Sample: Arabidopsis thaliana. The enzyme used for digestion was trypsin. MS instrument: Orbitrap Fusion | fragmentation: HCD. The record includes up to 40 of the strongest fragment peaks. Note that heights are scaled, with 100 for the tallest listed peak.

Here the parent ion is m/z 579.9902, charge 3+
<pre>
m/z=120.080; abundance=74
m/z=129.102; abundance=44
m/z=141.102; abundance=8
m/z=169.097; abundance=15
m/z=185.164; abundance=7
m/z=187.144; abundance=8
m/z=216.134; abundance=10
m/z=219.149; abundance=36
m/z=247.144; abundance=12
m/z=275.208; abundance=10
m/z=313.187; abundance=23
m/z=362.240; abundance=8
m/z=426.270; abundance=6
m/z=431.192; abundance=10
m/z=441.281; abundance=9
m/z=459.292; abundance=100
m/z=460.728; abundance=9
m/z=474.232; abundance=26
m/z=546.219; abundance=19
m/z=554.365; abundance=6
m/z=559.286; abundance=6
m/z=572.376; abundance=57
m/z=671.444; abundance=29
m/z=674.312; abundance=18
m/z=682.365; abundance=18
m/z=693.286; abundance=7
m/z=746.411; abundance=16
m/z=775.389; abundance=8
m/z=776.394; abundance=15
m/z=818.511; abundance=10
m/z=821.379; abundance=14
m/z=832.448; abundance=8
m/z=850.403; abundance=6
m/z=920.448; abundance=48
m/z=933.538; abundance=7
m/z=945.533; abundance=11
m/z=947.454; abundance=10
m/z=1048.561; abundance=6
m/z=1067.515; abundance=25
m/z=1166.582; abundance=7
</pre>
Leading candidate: FVKPAFDDFVLPSKK - secure
Modified residues: none
Precursor mass error: -0.8 ppm
Cleavages seen: 10 of 14
Residues whose order the peaks leave open: F1-V2, P4-F6
What each peak is: 120.080 [imm F]; 129.102 [y1-H2O]; 141.102 [int(PA-CO)]; 169.097 [int(PA)]; 216.134 [int(SK)]; 219.149 [a2]; 247.144 [b2]; 275.208 [y2]; 313.187 [int(PSK)]; 362.240 [y3]; 426.270 [int(LPSK)]; 431.192 [int(PAFD)]; 441.281 [y4-H2O]; 459.292 [y4]; 460.728 [b8^2]; 546.219 [int(PAFDD)]; 554.365 [y5-H2O]; 572.376 [y5]; 671.444 [y6]; 682.365 [y12^2]; 693.286 [int(PAFDDF)]; 746.411 [y13^2]; 818.511 [y7]; 920.448 [b8]; 933.538 [y8]; 1048.561 [y9]; 1067.515 [b9]; 1166.582 [b10]